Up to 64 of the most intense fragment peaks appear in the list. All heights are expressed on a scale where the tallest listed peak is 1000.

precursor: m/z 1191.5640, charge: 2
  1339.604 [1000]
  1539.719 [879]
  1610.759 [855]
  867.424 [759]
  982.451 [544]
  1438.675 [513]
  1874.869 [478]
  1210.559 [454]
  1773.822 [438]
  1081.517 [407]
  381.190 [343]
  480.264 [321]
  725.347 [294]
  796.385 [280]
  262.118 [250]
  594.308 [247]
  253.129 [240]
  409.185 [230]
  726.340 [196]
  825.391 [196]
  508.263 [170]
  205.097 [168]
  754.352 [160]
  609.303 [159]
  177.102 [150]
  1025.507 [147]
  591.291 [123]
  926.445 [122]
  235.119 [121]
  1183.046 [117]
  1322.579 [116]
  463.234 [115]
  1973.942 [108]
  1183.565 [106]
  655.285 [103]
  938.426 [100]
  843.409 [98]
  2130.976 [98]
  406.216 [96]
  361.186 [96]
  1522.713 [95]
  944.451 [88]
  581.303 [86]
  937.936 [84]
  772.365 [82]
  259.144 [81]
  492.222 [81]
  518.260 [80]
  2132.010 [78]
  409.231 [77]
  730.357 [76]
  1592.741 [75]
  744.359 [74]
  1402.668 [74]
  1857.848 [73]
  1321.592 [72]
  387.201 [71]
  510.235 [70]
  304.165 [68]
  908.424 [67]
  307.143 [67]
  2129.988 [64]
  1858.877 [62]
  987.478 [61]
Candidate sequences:
1. GFGFVTYATVEEVDAAMNARPH - 0.99
Calculated mass: 2381.1110 Da; Intensity explained: 85%; Cleavages seen: 19 of 21; Neutral mass: 2381.113 Da
Annotation:
  1339.604 [1000] "y12"
  1539.719 [879] "y14"
  1610.759 [855] "y15"
  867.424 [759] "y8"
  982.451 [544] "y9"
  1438.675 [513] "y13"
  1874.869 [478] "y17"
  1210.559 [454] "y11"
  1773.822 [438] "y16"
  1081.517 [407] "y10"
  381.190 [343] "a4"
  480.264 [321] "y4"
  725.347 [294] "y6"
  796.385 [280] "y7"
  262.118 [250] "b3"
  594.308 [247] "y5"
  253.129 [240] "y2"
  409.185 [230] "b4"
  726.340 [196] "?"
  825.391 [196] "b8-H2O"
  508.263 [170] "?"
  205.097 [168] "b2"
  754.352 [160] "b7-H2O"
  609.303 [159] "b6"
  177.102 [150] "a2"
  1025.507 [147] "b10-H2O"
  591.291 [123] "b6-H2O"
  926.445 [122] "b9-H2O"
  235.119 [121] "y2-H2O"
  1183.046 [117] "p-NH3++"
  1322.579 [116] "y12-NH3"
  463.234 [115] "?"
  1973.942 [108] "y18"
  1183.565 [106] "?"
  655.285 [103] "?"
  938.426 [100] "?"
  843.409 [98] "b8"
  2130.976 [98] "b20 isotope"
  406.216 [96] "?"
  361.186 [96] "?"
  1522.713 [95] "?"
  944.451 [88] "b9"
  581.303 [86] "a6"
  937.936 [84] "y17++"
  772.365 [82] "b7"
  259.144 [81] "?"
  492.222 [81] "?"
  518.260 [80] "?"
  2132.010 [78] "?"
  409.231 [77] "y3"
  730.357 [76] "?"
  1592.741 [75] "y15-H2O"
  744.359 [74] "?"
  1402.668 [74] "?"
  1857.848 [73] "y17-NH3"
  1321.592 [72] "y12-H2O"
  387.201 [71] "?"
  510.235 [70] "?"
  304.165 [68] "GFV internal"
  908.424 [67] "?"
  307.143 [67] "?"
  2129.988 [64] "b20"
  1858.877 [62] "?"
  987.478 [61] "y18++"

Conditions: The biological source of the sample is Homo sapiens. The sample: strain: LoVo. Precursor fragmentation: HCD.